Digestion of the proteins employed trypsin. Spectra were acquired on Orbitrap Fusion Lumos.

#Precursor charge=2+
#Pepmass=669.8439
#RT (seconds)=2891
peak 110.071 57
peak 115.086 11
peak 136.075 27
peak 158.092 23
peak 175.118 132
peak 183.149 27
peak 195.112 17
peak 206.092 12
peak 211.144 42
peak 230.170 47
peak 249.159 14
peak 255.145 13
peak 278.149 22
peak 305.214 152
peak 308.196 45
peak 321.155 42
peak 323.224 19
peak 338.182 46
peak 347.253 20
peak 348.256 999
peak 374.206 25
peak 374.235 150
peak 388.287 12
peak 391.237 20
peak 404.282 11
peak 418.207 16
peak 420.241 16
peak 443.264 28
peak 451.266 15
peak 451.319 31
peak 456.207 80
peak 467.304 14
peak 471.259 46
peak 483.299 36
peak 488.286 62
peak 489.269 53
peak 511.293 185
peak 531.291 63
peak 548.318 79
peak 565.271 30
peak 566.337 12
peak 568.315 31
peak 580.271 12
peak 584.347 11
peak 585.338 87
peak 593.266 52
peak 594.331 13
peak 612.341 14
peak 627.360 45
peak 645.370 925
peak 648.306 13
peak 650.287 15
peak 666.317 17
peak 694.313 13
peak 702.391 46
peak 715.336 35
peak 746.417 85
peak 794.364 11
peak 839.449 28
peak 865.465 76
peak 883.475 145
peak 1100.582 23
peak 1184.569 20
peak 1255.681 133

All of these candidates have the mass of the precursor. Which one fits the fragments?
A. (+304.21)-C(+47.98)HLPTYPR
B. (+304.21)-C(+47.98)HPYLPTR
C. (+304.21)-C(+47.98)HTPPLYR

C ((+304.21)-C(+47.98)HTPPLYR).

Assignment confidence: 90%
Explained peaks: y(1)+ 175.118, y(2)+ 338.182, y(3)+ 451.266, y(4)+ 548.318, y(5)+ 645.370, y(6)+ 746.417, y(7)+ 883.475, b(1)+ 456.207, b(2)+ 593.266, b(3)+ 694.313, y(1)-NH3+ 158.092, y(2)-NH3+ 321.155, y(4)-NH3+ 531.291, y(7)-H2O+ 865.465, a(2)+ 565.271, a(3)+ 666.317, internal PL-CO 183.149, internal PP 195.112, internal PL 211.144, internal PPL 308.196, internal PLY 374.206, internal PPLY 471.259, immonium H 110.071, immonium Y 136.075, intact tag 305.214